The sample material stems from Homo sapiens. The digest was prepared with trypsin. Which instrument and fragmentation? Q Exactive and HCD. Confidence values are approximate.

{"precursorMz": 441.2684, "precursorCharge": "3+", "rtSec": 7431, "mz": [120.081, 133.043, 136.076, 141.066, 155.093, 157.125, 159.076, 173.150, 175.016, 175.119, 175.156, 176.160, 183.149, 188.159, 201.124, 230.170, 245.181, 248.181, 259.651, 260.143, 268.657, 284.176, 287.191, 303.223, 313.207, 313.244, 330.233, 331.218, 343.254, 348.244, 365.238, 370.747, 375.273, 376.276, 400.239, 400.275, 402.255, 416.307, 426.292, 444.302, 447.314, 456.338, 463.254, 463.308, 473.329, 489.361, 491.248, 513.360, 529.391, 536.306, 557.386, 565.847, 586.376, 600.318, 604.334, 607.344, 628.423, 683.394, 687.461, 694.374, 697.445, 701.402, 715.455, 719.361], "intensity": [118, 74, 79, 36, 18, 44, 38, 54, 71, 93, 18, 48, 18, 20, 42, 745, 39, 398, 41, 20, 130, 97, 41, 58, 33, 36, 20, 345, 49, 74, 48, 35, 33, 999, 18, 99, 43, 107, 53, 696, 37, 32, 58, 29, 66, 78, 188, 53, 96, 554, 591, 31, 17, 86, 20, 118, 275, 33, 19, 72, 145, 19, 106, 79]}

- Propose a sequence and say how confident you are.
  [+229.1629]-TLLASAC[+57.0215]K[+229.1629]
Confidence in the match: secure

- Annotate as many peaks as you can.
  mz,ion
376.276,y1
230.170,intact tag
444.302,b2
557.386,b3
536.306,y2
331.218,b1
628.423,b4
697.445,b5-H2O
268.657,y2++
607.344,y3
416.307,a2
715.455,b5
529.391,a3
133.043,immonium C(cam)
694.374,y4
303.223,a1
426.292,b2-H2O
159.076,internal AS
141.066,internal AS-H2O
260.143,y2-NH3++
687.461,a5